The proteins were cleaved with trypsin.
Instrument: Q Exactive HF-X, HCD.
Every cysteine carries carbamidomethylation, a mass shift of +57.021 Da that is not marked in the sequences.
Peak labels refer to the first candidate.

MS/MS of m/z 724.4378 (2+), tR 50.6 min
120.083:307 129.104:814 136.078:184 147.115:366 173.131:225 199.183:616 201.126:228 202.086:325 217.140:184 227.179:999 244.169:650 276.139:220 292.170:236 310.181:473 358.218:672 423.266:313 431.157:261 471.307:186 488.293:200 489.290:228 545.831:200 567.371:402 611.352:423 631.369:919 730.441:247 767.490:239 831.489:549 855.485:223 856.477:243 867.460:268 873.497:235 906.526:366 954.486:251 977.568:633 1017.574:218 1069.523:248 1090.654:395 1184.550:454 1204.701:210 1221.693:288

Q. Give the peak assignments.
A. 147.115 y1 +K, 244.169 y2 +P, 906.526 y8, 1221.693 y11 +MLA, 611.352 y11++, 227.179 b2 +IL, 358.218 b3 +M, 471.307 b4 +L, 977.568 b9, 489.290 b9++, 1090.654 b10 +L, 545.831 b10++, 1204.701 b11 +N, 129.104 y1-H2O, 199.183 a2

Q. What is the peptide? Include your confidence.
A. ILMLAANHILNPK
ID confidence: very high, 99%
Likely co-fragmented peptide: KYPVLNASIDDSSDEIIYK, 3+, precursor 724.04. Ions: 292.170 b2, 310.181 y2, 423.266 y3, 488.293 b4, 867.460 y7, 873.497 b8, 954.486 y8, 1069.523 y9, 1184.550 y10